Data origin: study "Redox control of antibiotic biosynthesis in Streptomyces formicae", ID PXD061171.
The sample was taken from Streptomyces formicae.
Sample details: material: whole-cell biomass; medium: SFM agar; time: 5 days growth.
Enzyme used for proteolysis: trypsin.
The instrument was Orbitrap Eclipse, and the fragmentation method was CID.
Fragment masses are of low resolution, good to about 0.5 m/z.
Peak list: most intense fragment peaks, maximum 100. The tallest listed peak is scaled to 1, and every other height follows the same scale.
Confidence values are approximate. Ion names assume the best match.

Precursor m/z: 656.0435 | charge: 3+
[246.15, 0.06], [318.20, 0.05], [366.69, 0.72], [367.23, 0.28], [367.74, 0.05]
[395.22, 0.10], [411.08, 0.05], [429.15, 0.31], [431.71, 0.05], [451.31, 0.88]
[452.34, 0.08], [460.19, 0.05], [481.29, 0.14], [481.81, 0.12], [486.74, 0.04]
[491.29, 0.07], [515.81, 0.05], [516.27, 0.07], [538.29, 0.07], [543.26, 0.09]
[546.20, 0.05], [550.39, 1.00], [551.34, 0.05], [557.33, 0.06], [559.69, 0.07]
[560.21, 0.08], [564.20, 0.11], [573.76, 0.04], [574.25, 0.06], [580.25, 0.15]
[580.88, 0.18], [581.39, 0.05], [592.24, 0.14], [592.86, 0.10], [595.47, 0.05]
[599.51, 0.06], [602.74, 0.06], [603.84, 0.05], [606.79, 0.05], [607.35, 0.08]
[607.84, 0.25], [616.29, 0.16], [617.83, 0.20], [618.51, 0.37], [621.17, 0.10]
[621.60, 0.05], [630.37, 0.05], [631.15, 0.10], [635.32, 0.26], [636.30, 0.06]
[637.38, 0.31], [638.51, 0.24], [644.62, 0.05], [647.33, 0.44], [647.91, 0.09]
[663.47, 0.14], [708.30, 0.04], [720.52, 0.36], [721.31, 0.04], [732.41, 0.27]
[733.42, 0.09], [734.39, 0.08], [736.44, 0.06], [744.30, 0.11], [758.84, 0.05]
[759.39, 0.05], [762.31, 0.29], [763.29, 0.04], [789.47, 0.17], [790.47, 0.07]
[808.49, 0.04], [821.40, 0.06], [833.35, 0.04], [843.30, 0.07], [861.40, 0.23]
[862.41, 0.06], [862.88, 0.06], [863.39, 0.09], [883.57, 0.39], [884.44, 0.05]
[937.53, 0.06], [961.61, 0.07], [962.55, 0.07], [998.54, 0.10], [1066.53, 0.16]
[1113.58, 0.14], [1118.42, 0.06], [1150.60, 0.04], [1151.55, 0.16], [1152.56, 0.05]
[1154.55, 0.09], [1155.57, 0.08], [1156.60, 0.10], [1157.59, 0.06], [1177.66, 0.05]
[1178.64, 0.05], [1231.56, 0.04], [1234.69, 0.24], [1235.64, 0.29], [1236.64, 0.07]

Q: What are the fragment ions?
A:
451.31 y1 +K[TMTpro]
538.29 y2 +S
635.32 y3 +P
732.41 y4 +P
366.69 y4++
789.47 y5 +G
395.22 y5++
961.61 b6
481.29 b6++
1177.66 b8 +SE
1234.69 b9 +G
617.83 b9++
636.30 y3 13C
733.42 y4 13C
790.47 y5 13C

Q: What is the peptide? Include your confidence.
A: [TMTpro]-FPEALVSEGPPSK[TMTpro] (firm)

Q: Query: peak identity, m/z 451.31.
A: The peak at m/z 451.31 is y1: the last residue (K), charge 1+.

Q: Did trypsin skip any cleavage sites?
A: None.

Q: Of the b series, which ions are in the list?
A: b6, b8 and b9.